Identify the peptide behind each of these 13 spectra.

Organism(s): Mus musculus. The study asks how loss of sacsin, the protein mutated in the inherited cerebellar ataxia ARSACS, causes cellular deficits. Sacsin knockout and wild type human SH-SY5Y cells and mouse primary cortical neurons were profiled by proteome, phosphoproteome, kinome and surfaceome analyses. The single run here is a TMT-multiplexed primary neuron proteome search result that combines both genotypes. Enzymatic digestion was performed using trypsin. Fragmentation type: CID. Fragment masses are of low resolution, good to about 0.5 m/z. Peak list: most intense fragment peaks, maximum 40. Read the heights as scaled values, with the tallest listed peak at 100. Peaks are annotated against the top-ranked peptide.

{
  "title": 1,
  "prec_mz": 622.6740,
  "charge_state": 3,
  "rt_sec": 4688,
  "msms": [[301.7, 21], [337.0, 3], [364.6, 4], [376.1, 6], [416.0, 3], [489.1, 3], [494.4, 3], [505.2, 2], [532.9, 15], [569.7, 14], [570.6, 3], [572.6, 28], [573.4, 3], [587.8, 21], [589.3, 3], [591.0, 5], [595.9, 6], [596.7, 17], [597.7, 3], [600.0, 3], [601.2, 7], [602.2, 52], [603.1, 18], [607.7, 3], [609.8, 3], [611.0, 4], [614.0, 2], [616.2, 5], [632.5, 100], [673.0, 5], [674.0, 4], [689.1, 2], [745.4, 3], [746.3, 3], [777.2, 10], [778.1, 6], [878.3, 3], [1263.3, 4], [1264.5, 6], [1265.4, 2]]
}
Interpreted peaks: 301.7 (y3(2+)), 337.0 (y4(2+)), 376.1 (y1), 494.4 (y7(2+)), 505.2 (y2), 532.9 (b8(2+)), 587.8 (b9-H2O(2+)), 596.7 (b9(2+)), 602.2 (y3), 603.1 (y3 M+1), 616.2 (p-H2O(3+)), 632.5 (b10(2+)), 745.4 (b12(2+)), 777.2 (b5), 778.1 (b5 M+1), 878.3 (b6), 1263.3 (b10)
Top candidate: (tmt)-GYDLVTGEQAPEK(tmt) as its M+1 isotope
Match confidence: almost certain, 99%

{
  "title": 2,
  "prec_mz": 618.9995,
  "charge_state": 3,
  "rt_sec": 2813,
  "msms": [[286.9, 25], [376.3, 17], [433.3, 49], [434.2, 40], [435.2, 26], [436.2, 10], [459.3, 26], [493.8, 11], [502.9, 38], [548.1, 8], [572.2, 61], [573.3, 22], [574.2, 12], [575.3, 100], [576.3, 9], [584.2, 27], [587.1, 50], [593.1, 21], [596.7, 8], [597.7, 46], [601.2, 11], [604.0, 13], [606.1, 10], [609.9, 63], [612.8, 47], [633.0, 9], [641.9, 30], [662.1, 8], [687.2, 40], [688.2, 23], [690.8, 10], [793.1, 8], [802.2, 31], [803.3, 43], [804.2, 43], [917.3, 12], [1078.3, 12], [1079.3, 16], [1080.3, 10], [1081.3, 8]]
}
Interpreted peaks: 376.3 (y1), 459.3 (b7(2+)), 493.8 (b8-H2O(2+)), 502.9 (b8(2+)), 572.2 (y3), 573.3 (y3 M+1), 584.2 (b9(2+) or y9(2+)), 612.8 (p-H2O(3+)), 641.9 (b10(2+)), 687.2 (y4), 690.8 (b11(2+)), 917.3 (b7), 1079.3 (y8), 1080.3 (y8 M+1)
Top candidate: (tmt)-C(cam)QVASAASYDPVK(tmt) as its M+1 isotope
Match confidence: almost certain, 99%

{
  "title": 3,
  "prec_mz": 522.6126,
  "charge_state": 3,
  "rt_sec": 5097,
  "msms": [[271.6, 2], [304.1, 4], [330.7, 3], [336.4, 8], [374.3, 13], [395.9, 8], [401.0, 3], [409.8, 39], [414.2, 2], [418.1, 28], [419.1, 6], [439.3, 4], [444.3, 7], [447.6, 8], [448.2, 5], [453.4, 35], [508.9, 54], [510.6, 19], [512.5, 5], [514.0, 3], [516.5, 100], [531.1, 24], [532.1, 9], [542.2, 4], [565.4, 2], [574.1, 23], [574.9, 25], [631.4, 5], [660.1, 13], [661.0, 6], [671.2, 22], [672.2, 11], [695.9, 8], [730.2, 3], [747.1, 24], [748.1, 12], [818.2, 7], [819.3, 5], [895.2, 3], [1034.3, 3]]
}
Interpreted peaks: 304.1 (y2), 330.7 (y5(2+)), 374.3 (y6(2+)), 409.8 (b5(2+)), 414.2 (b2), 418.1 (y3), 419.1 (y3 M+1), 444.3 (b6-H2O(2+)), 447.6 (y7(2+)), 453.4 (b6(2+)), 508.9 (b7-H2O(2+)), 516.5 (p-H2O(3+)), 531.1 (y4), 532.1 (y4 M+1), 542.2 (b3), 574.1 (b8(2+)), 631.4 (b9(2+)), 660.1 (y5), 661.0 (y5 M+1), 671.2 (b4), 672.2 (b4 M+1), 695.9 (b10(2+)), 730.2 (y6-NH3), 747.1 (y6), 748.1 (y6 M+1), 818.2 (b5), 1034.3 (b7)
Top candidate: (tmt)-ALQEFSELNER as its M+1 isotope
Match confidence: almost certain, 99%

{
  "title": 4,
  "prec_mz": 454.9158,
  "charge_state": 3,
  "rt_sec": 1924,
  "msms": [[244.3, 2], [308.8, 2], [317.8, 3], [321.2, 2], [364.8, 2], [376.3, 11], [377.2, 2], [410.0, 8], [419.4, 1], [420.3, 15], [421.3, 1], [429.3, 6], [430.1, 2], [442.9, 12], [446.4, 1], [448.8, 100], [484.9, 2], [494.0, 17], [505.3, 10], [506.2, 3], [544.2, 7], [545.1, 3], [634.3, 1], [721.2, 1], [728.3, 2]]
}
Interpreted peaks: 317.8 (y3(2+)), 321.2 (b5(2+)), 376.3 (y1), 377.2 (y1 M+1), 410.0 (y5(2+)), 420.3 (b7-H2O(2+)), 429.3 (b7(2+)), 448.8 (p-H2O(3+)), 494.0 (b8(2+) or y7-H2O(2+)), 505.3 (y2), 506.2 (y2 M+1), 544.2 (b4), 545.1 (b4 M+1), 728.3 (b6)
Top candidate: (tmt)-AGDAPSEEK(tmt) as its M+1 isotope
Match confidence: almost certain, 99%

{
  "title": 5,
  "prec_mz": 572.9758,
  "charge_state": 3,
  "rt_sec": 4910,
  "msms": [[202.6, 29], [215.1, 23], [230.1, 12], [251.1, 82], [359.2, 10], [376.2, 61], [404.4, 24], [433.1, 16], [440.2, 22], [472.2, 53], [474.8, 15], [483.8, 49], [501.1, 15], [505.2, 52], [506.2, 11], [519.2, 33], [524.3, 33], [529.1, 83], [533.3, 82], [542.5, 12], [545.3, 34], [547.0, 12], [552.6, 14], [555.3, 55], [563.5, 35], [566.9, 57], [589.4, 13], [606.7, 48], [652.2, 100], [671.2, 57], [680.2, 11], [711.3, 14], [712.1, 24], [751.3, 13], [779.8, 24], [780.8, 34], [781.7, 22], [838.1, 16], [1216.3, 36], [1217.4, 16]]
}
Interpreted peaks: 251.1 (b2(2+)), 359.2 (y1-NH3), 376.2 (y1), 440.2 (b5(2+)), 474.8 (b6-H2O(2+)), 483.8 (b6(2+)), 501.1 (b2), 505.2 (y2), 506.2 (y2 M+1), 524.3 (b7-H2O(2+)), 529.1 (y7(2+)), 533.3 (b7(2+)), 566.9 (p-H2O(3+)), 606.7 (b8(2+)), 652.2 (y3), 671.2 (b9(2+)), 751.3 (y4), 838.1 (y5), 1216.3 (y8), 1217.4 (y8 M+1)
Top candidate: (tmt)-RN(deam)C(cam)FASVFEK(tmt)
Match confidence: almost certain, 98%

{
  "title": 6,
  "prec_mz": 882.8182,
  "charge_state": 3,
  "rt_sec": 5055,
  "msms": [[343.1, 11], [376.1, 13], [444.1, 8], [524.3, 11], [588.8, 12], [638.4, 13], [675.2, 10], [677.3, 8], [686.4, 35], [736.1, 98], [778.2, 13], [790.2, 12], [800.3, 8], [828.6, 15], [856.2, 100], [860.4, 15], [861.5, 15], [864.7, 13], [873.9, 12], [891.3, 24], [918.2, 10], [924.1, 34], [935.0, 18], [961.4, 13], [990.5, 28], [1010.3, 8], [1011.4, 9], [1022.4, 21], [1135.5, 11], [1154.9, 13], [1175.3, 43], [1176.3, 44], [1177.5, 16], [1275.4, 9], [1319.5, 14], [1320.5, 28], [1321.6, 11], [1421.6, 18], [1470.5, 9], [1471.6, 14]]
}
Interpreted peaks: 376.1 (y1), 524.3 (b8(2+)), 588.8 (y9(2+)), 638.4 (y10(2+)), 677.3 (b5), 686.4 (b11(2+)), 736.1 (y12(2+) or b12(2+)), 778.2 (y5), 790.2 (b6), 800.3 (y13(2+)), 828.6 (b14(2+)), 856.2 (y14-H2O(2+) or y14-NH3(2+)), 864.7 (y14(2+)), 891.3 (y6), 918.2 (b7), 935.0 (b16(2+)), 990.5 (y7), 1175.3 (b9), 1176.3 (y9), 1275.4 (y10), 1470.5 (b12), 1471.6 (y12)
Top candidate: (tmt)-ASAFALQEQPVVN(deam)AVIDDATK(tmt)
Match confidence: highly likely, 95%

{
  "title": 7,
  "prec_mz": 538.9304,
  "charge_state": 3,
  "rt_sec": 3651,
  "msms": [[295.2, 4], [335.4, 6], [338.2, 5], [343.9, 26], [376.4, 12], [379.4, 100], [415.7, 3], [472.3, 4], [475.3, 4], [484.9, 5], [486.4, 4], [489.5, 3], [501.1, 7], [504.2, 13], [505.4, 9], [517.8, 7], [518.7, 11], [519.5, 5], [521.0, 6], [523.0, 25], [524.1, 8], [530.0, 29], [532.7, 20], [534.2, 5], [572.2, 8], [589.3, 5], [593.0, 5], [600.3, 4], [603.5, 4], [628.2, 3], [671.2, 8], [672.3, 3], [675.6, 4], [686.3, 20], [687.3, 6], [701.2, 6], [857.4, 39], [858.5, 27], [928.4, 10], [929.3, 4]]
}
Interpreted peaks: 295.2 (y4(2+)), 338.2 (y2), 343.9 (y5(2+)), 379.4 (y6(2+)), 472.3 (y8(2+)), 475.3 (y3), 504.2 (b7-H2O(2+)), 532.7 (p-H2O(3+)), 572.2 (y4-NH3), 589.3 (y4), 671.2 (b3), 672.3 (b3 M+1), 686.3 (y5), 687.3 (y5 M+1), 857.4 (b5), 858.5 (b5 M+1), 928.4 (b6), 929.3 (b6 M+1)
Top candidate: (tmt)-YMFADAPNHYR as its M+1 isotope
Match confidence: almost certain, 99%

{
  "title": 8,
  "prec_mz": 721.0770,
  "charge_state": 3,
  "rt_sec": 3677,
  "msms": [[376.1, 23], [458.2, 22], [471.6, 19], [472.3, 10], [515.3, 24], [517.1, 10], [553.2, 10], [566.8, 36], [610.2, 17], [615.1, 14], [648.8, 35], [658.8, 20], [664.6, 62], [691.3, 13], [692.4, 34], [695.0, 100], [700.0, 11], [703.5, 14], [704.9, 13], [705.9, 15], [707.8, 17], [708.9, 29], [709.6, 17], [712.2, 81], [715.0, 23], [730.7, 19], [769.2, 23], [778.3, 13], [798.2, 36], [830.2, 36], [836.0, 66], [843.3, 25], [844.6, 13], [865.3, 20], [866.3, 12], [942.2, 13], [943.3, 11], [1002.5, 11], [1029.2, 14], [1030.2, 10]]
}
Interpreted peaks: 458.2 (y4), 471.6 (y9(2+)), 515.3 (y10(2+)), 553.2 (b3), 566.8 (b9(2+)), 610.2 (b10(2+)), 648.8 (y13(2+)), 658.8 (b11(2+)), 715.0 (p-H2O(3+)), 843.3 (b15-H2O(2+)), 865.3 (b6), 866.3 (b6 M+1), 942.2 (y9), 1029.2 (y10), 1030.2 (y10 M+1)
Top candidate: (tmt)-PLLPSQPAVSPQASTPVSR
Match confidence: highly likely, 85%

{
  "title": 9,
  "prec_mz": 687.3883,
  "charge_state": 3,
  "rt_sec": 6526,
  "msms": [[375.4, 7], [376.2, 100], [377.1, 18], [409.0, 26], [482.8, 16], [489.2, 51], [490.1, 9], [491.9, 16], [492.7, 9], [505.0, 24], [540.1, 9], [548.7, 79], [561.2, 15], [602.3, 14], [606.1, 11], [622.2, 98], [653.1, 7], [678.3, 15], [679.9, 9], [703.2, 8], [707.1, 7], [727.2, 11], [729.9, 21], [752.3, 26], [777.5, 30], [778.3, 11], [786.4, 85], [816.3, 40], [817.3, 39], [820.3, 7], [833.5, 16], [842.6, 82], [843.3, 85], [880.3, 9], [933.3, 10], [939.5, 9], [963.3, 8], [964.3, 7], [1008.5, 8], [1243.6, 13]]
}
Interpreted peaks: 376.2 (y1), 377.1 (y1 M+1), 489.2 (y2), 490.1 (y2 M+1), 505.0 (b8(2+)), 540.1 (b2), 561.2 (b9(2+)), 602.3 (y3), 653.1 (b3), 729.9 (b12(2+)), 752.3 (b4), 777.5 (b13-H2O(2+)), 786.4 (b13(2+)), 843.3 (b14(2+)), 880.3 (b6), 939.5 (y6), 1008.5 (b8)
Top candidate: (tmt)-YFLVGAGAIGC(triox)ELLK(tmt)
Match confidence: highly likely, 85%

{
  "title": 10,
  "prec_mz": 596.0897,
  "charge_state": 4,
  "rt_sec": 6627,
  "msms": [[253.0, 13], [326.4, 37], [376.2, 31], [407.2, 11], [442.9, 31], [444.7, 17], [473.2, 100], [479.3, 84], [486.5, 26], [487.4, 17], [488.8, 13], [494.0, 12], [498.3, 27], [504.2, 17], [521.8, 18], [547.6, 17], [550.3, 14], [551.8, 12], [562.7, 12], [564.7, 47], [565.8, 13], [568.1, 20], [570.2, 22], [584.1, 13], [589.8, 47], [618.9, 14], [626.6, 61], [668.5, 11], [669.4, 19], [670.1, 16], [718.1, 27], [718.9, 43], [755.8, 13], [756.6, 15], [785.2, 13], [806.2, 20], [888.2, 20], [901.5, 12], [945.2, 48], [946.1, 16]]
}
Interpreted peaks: 376.2 (y1), 473.2 (b7(2+) or y6(2+)), 504.2 (y2), 564.7 (y8(2+)), 570.2 (b9(2+)), 626.6 (b10(2+)), 670.1 (b4), 718.9 (b12(2+)), 888.2 (b6)
Top candidate: (tmt)-EDVPAFGPPLPSPPVFQK(tmt) as its M+1 isotope
Match confidence: highly likely, 90%

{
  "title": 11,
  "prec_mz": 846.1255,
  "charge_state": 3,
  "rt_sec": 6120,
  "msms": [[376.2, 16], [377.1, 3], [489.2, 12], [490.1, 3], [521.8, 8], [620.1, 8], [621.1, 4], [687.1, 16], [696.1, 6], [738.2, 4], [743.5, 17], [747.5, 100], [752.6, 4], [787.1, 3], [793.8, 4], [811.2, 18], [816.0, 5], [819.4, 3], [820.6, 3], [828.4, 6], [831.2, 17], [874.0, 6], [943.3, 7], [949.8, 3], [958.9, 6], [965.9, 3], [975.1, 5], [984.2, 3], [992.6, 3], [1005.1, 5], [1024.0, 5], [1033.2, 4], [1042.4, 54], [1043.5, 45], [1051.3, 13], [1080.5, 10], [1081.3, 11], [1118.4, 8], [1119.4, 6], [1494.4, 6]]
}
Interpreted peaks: 376.2 (y1), 377.1 (y1 M+1), 489.2 (y2), 490.1 (y2 M+1), 620.1 (y3), 687.1 (a4), 738.2 (y12-H2O(2+)), 747.5 (y12(2+)), 828.4 (b5), 943.3 (b6), 984.2 (y7), 1024.0 (b17(2+)), 1042.4 (b7), 1043.5 (b7 M+1), 1080.5 (b18(2+))
Top candidate: (tmt)-IMQLLDVPPGEESGGYMIK(tmt) as its M+1 isotope
Match confidence: highly likely, 90%

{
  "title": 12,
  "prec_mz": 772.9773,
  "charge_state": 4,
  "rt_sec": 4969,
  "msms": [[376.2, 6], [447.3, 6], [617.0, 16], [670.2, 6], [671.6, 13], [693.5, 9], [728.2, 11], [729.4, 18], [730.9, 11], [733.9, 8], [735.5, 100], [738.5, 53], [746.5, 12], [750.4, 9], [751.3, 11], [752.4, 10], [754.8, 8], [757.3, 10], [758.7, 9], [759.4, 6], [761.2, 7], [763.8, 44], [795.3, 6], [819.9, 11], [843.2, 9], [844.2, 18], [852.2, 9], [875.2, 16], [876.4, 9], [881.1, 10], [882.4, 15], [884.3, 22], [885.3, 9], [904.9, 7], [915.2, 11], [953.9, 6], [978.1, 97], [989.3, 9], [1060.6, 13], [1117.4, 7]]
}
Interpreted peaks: 376.2 (y1), 447.3 (y2), 617.0 (y7(2+)), 693.5 (b9(2+)), 730.9 (y9(2+)), 735.5 (y14(3+)), 738.5 (b14(3+)), 750.4 (b10(2+)), 795.3 (y10(2+)), 819.9 (b16(3+)), 843.2 (y11-H2O(2+)), 852.2 (y11(2+)), 882.4 (y18(3+)), 904.9 (b19(3+))
Top candidate: (tmt)-DVIIVDSGK(tmt)IEVEK(tmt)PFAIAK(tmt) as its M+1 isotope
Match confidence: almost certain, 99%

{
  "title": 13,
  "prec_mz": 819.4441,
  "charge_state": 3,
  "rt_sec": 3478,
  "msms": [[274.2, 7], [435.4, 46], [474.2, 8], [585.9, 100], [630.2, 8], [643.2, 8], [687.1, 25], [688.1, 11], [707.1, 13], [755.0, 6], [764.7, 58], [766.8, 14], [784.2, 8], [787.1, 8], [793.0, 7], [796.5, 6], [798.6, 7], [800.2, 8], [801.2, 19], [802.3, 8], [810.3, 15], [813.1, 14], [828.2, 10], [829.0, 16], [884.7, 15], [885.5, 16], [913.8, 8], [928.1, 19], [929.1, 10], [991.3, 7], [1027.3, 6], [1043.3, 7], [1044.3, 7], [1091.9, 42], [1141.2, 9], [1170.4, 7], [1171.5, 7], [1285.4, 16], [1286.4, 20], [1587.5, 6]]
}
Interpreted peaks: 274.2 (y2), 435.4 (b6(2+)), 474.2 (y4), 585.9 (b9(2+) or y12(2+)), 630.2 (y6), 643.2 (y14(2+) or b11(2+)), 687.1 (y7), 688.1 (y7 M+1), 707.1 (b13(2+)), 764.7 (b14(2+)), 800.2 (y8), 813.1 (p-H2O(3+)), 828.2 (b15(2+)), 885.5 (b16(2+)), 913.8 (b17(2+)), 928.1 (y9), 929.1 (y9 M+1), 991.3 (b19(2+)), 1043.3 (y10), 1091.9 (b21(2+)), 1141.2 (b22(2+)), 1170.4 (b9), 1171.5 (y12), 1285.4 (y14)
Top candidate: (tmt)-RVVLGDSVDGGGADQLGGVAEVR as its M+1 isotope
Match confidence: almost certain, 99%